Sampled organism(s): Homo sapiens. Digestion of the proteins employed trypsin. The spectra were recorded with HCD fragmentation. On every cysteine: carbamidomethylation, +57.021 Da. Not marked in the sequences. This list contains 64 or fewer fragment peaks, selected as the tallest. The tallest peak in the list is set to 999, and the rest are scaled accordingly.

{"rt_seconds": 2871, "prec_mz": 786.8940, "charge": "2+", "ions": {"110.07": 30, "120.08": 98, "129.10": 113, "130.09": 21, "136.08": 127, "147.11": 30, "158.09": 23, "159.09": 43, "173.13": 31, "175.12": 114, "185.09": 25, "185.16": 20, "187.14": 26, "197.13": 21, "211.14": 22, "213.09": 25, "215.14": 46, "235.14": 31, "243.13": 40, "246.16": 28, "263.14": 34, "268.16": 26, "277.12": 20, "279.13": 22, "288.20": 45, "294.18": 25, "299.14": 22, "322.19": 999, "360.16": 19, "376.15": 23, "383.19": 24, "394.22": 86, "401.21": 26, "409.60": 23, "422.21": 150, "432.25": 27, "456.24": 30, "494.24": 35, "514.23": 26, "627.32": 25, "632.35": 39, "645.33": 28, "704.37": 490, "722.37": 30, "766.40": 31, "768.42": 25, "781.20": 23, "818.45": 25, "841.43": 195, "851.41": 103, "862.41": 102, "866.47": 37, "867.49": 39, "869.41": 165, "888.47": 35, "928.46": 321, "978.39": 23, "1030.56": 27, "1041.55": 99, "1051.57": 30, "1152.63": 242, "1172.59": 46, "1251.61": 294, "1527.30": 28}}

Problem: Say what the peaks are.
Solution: 175.12: y1, 322.19: y2, 494.24: y4, 704.37: y6, 841.43: y7, 928.46: y8, 1041.55: y9, 1172.59: y10, 215.14: b2, 401.21: b4, 645.33: b6, 869.41: b8, 1251.61: b12, 158.09: y1-NH3, 197.13: b2-H2O, 268.16: b3-H2O, 383.19: b4-H2O, 514.23: b5-H2O, 627.32: b6-H2O, 851.41: b8-H2O, 187.14: a2, 211.14: internal PL, 360.16: internal DMI, 110.07: immonium H, 120.08: immonium F

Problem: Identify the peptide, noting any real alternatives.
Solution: LTADMISHPLGDFR
Confidence: very high

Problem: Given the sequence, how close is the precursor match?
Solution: Against the calculated m/z of 786.8956, the error is -2.0 ppm.

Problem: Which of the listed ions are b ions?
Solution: b2, b4, b6, b8 and b12.

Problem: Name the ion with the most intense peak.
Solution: The ion y2 accounts for m/z 322.19: the last 2 residues (FR), charge 1+.